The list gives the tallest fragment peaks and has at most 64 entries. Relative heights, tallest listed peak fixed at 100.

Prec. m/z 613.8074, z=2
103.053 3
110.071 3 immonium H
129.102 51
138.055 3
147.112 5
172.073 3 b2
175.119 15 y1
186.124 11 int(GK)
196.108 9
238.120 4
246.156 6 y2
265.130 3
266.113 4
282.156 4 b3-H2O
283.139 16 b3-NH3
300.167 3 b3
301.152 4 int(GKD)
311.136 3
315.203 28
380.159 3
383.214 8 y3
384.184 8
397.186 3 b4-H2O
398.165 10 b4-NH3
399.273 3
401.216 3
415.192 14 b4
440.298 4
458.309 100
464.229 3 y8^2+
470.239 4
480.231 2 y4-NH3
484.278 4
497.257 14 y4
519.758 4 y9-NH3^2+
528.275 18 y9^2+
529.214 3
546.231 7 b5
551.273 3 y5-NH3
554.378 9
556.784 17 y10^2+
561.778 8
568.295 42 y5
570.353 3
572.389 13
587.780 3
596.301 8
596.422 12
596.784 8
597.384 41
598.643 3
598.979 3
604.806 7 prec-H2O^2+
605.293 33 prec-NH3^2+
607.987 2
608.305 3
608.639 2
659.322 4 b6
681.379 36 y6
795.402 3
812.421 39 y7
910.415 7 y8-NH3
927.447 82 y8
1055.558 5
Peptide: NGKDMLANHAR
Assignment confidence: high, 99%
Modifications: none
Formula: C49H83N19O16S
Precursor mass error: +1.4 ppm
Explained intensity: 53%
Bond coverage: 10 of 10
Source protein: Uncharacterized protein (Amuc_2112, B2UPP3)
Protein's organism: Akkermansia muciniphila
Residues the ladder does not order: none

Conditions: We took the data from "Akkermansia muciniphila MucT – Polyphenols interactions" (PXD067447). Sample species: Akkermansia muciniphila ATCC BAA-835. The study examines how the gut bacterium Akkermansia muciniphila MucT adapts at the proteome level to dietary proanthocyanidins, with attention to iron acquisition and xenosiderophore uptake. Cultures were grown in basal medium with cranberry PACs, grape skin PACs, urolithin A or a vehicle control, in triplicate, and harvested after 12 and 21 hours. Conditions of this sample: strain: MucT (ATCC BAA-835); material: cells; medium: basal medium; treatment: vehicle control; time: 12 h. Proteolysis was carried out with trypsin. Spectra were recorded on Orbitrap Exploris 480 using HCD fragmentation.